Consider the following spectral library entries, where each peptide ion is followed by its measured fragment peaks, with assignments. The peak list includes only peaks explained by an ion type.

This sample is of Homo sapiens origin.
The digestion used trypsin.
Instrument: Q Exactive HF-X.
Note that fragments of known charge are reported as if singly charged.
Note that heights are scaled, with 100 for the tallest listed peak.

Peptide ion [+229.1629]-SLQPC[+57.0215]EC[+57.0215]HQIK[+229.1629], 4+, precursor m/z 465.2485
101.071 16 imm. Q
102.055 6 imm. E
110.071 45 imm. H
230.171 100 tag ion
289.208 5 a1
317.203 25 b1
376.277 31 y1
402.293 7 a2
430.287 21 b2
558.347 4 b3
600.398 3 y3-NH3
617.420 8 y3
754.480 5 y4
1203.588 3 y7
Reliability: 0.99

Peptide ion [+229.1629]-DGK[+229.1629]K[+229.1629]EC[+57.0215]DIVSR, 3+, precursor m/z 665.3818
112.087 8 imm. R-NH3
158.093 9 y1-NH3
175.119 65 y1
230.171 71 tag ion
245.125 8 y2-NH3
262.152 10 y2
345.198 32 b1
361.220 6 y3
474.305 80 y4
749.362 10 y6
1245.781 11 b5
1520.837 60 b7
1521.842 100 b7 iso1
1633.923 41 b8
1732.993 25 b9
Reliability: 0.99